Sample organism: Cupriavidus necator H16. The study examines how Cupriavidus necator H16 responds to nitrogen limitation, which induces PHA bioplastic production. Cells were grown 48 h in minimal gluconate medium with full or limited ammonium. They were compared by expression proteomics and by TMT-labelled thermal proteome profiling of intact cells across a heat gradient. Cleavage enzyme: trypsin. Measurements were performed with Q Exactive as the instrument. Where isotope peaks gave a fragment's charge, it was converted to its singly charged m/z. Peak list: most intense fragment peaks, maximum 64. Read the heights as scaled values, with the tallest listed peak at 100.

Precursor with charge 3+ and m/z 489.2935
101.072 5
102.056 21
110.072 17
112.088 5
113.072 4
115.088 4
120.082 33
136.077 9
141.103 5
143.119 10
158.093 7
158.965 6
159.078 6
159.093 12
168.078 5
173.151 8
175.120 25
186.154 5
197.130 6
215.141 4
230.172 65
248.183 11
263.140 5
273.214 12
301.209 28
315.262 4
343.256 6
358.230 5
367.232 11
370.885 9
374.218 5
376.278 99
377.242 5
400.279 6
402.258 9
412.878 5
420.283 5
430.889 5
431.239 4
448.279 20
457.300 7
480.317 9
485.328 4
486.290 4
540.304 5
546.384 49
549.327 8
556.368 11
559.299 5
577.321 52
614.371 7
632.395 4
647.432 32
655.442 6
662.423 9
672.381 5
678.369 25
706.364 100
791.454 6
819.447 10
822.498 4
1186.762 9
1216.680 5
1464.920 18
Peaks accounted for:
* 376.278 = y(1)
* 546.384 = y(3)
* 647.432 = y(4)
* 301.209 = b(1)
* 448.279 = b(2)
* 577.321 = b(3)
* 706.364 = b(4)
* 819.447 = b(5)
* 273.214 = a(1)
* 420.283 = a(2)
* 549.327 = a(3)
* 678.369 = a(4)
* 791.454 = a(5)
* 159.078 = internal TG
* 197.130 = internal IT-H2O
* 215.141 = internal IT
* 102.056 = imm(E)
* 120.082 = imm(F)
* 230.172 = whole tag
ID: [+229.1629]-AFEEITGIK[+229.1629]
Confidence in the match: secure
Other contenders: none in contention
Precursor mass error: -0.5 ppm
Share of listed intensity explained: 64%
Neutral mass: 1464.859 Da
Residues the ladder does not order: G7-I8